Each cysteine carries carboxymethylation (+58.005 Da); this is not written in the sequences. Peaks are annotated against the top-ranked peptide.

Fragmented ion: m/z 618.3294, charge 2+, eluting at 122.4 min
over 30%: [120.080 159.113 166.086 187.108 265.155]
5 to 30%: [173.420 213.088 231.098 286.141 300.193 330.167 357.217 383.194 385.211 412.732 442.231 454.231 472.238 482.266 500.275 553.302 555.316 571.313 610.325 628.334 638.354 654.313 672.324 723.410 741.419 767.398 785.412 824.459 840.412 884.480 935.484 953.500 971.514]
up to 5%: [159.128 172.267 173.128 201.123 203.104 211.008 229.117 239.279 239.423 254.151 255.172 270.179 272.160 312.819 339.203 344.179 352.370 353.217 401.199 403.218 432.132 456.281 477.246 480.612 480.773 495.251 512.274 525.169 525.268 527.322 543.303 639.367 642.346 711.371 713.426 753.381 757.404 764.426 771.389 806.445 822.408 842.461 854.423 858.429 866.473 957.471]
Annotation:
- 120.080: F immonium
- 159.113: a2
- 166.086: y1
- 187.108: b2
- 203.104: TE-CO internal
- 213.088: TE-H2O internal
- 231.098: TE internal
- 254.151: GIT-H2O internal
- 265.155: y2
- 272.160: GIT internal
- 286.141: LGD internal
- 300.193: b3
- 330.167: TEV internal
- 339.203: b4-H2O
- 357.217: b4
- 385.211: VLGD internal
- 454.231: b5-H2O
- 472.238: b5
- 477.246: y4-H2O
- 495.251: y4
- 553.302: b6-H2O
- 571.313: b6
- 610.325: b7-H2O
- 628.334: b7
- 713.426: a8
- 723.410: b8-H2O
- 741.419: b8
- 764.426: y7
- 824.459: b9-H2O
- 842.461: b9
- 953.500: b10-H2O
- 971.514: b10
Top hit: SVLGDVGITEVF (prob. 0.99)
Precursor error: -0.2 ppm
Matched intensity: 69%
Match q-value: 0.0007
Protein: Alpha-1-antiproteinase (SERPINA1, P34955)
Position in protein: 323-334
Species: Bos taurus
Peptide ends: one end was not made by the enzyme
Residues the ladder does not order: S1-V2

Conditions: The sample derives from Homo sapiens. Experimental condition: strain: adipose-derived mesenchymal stromal cells; material: conditioned medium; treatment: none (resting); extract: proteins retained on 3 kDa filter. Protease for the digest: trypsin. Instrument used: Orbitrap Fusion.